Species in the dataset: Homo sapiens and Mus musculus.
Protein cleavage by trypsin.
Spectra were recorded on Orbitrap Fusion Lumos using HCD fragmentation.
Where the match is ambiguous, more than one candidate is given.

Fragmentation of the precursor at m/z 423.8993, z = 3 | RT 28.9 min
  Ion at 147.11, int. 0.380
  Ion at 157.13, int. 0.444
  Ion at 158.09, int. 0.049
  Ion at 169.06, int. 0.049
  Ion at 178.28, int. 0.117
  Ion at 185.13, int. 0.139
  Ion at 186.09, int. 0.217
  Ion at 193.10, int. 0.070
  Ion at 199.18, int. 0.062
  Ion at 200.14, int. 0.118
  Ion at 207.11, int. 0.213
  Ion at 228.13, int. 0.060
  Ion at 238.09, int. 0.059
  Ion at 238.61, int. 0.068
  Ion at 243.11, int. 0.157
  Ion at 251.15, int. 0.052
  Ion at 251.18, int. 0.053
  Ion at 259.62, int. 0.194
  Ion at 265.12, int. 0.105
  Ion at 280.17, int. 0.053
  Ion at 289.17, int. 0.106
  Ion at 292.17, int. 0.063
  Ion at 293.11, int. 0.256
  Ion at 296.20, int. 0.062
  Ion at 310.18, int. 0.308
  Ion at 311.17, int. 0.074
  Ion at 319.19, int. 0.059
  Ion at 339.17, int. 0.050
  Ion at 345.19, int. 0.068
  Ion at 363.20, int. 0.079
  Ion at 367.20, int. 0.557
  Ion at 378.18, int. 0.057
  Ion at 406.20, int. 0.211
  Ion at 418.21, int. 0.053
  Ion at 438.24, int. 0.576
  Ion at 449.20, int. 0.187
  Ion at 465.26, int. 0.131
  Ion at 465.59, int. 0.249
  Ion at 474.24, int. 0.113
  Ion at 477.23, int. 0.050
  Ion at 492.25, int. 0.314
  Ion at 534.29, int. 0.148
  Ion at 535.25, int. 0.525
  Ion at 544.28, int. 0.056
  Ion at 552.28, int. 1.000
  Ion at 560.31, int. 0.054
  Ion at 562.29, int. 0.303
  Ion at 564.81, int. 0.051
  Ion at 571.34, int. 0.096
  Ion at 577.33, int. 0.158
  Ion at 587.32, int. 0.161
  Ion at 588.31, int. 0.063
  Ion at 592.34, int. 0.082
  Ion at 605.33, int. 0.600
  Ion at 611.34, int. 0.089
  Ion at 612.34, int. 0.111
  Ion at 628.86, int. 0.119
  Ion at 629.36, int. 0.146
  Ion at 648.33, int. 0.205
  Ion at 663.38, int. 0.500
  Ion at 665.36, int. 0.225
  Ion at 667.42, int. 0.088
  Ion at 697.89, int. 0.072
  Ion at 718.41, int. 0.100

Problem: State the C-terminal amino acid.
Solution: Lysine, written K.

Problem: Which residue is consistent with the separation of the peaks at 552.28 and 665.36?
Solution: A difference of 113.08 is observed; it matches leucine or isoleucine (L/I), residue mass 113.08.

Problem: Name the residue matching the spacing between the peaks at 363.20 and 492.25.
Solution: Measured gap 129.05 versus residue mass 129.04: a match to glutamate (E).

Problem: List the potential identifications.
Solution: AKYELLNAGYK
Probability: 0.99
Also possible: nothing close

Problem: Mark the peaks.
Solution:
  147.11 y1
  158.09 internal NA-CO
  186.09 internal NA
  200.14 b2
  228.13 internal LN
  243.11 internal NAG
  265.12 internal YE-CO
  292.17 y2-H2O
  293.11 internal YE
  310.18 y2
  345.19 b3-H2O
  363.20 b3
  367.20 y3
  406.20 internal YEL
  438.24 y4
  474.24 b4-H2O
  492.25 b4
  534.29 internal KYEL
  535.25 y5-NH3
  552.28 y5
  577.33 a5
  587.32 b5-H2O
  588.31 b5-NH3
  605.33 b5
  648.33 y6-NH3
  665.36 y6
  718.41 b6

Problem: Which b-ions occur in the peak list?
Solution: b2, b3, b4, b5 and b6.

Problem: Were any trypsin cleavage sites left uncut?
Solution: Missed sites: 1, after K2.

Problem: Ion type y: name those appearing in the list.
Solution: y1, y2, y3, y4, y5 and y6.

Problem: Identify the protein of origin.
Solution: DNA-directed RNA polymerase III subunit RPC1 (POLR3A, O14802, Homo sapiens), residues 712 to 722; it is shared, with other genes numbering 1.